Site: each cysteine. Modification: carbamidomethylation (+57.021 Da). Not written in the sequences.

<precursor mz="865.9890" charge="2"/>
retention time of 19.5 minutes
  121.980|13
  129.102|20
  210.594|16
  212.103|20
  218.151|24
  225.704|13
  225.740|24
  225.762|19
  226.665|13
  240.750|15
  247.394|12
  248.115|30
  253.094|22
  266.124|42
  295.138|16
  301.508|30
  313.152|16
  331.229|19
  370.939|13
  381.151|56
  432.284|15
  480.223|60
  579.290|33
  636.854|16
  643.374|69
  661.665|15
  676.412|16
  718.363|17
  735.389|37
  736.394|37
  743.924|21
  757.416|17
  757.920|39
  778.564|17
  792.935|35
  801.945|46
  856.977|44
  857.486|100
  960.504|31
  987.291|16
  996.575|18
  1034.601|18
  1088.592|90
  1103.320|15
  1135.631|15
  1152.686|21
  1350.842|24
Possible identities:
1) AGHDVVRPQKPNTIAK: 0.99
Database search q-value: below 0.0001 | Protein match: Threonine synthase (thrC, A0ABY6I7D7) | Protein positions: 312-327 | Taxon: Streptomyces peucetius | Residues whose order the peaks leave open: A1-G2, P8-Q9, P11-N12
Peak labels:
129.102 y1-H2O
212.103 int. PN
218.151 y2
248.115 b3-H2O
253.094 int. HD
266.124 b3
295.138 int. PNT-H2O
313.152 int. PNT
331.229 y3
381.151 b4
432.284 y4
480.223 b5
579.290 b6
643.374 y6
718.363 b7-NH3
735.389 b7
757.416 b14²⁺
792.935 b15²⁺
801.945 y14²⁺
856.977 precursor-H2O²⁺
857.486 precursor-NH3²⁺
960.504 b9
996.575 y9
1088.592 b10
1152.686 y10
1350.842 y12

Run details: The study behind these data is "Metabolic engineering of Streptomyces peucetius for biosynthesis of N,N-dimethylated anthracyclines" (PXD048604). Sample: Streptomyces peucetius subsp. caesius. The protease here was trypsin. Instrument: Q Exactive HF; fragmentation: HCD.